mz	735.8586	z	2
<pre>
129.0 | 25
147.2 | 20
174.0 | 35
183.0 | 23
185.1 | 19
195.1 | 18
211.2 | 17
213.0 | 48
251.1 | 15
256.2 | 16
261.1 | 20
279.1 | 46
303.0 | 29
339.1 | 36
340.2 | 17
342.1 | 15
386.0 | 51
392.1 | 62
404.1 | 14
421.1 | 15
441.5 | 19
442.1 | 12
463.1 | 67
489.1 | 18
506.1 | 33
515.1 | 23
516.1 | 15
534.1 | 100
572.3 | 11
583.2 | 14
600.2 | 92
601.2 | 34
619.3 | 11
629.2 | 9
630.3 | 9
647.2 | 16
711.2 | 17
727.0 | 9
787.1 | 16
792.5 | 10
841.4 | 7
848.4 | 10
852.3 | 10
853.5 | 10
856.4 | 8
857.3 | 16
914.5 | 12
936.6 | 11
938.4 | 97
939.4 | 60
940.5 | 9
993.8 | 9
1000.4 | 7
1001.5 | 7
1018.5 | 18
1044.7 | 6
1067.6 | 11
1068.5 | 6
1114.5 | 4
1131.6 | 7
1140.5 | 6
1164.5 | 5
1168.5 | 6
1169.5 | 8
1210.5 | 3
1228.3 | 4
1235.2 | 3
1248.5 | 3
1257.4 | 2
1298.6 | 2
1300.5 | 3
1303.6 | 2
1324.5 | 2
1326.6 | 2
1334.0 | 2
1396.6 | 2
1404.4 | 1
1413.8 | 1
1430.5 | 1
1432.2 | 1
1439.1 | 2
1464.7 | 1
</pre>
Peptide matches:
1. [+42.0106]-METEPLQPLENK (99%)
PTMs: acetylation on the N-terminus; Molecular formula: C63H103N15O23S; Error: -3.1 ppm; Share of listed intensity explained: 48%; Neutral mass: 1469.703 Da
Fragment assignments:
- 147.2: y1
- 261.1: y2
- 600.2: y5
- 841.4: y7
- 421.1: y7^2+
- 938.4: y8
- 1067.6: y9
- 534.1: y9^2+
- 1168.5: y10
- 174.0: b1
- 303.0: b2
- 404.1: b3
- 630.3: b5
- 1210.5: b10
- 1324.5: b11
- 129.0: y1-H2O
- 583.2: y5-NH3
- 711.2: y6-NH3
- 386.0: b3-H2O
- 515.1: b4-H2O
- 727.0: parent-H2O^2+
- 601.2: y5 M+1
- 939.4: y8 M+1
- 1068.5: y9 M+1

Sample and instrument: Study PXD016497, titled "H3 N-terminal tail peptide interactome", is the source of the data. This sample is of Xenopus laevis origin. Peptides were generated by digestion with trypsin. Instrument and fragmentation method: Orbitrap Fusion, HCD. MS2 resolution: low (0.5 m/z tolerance).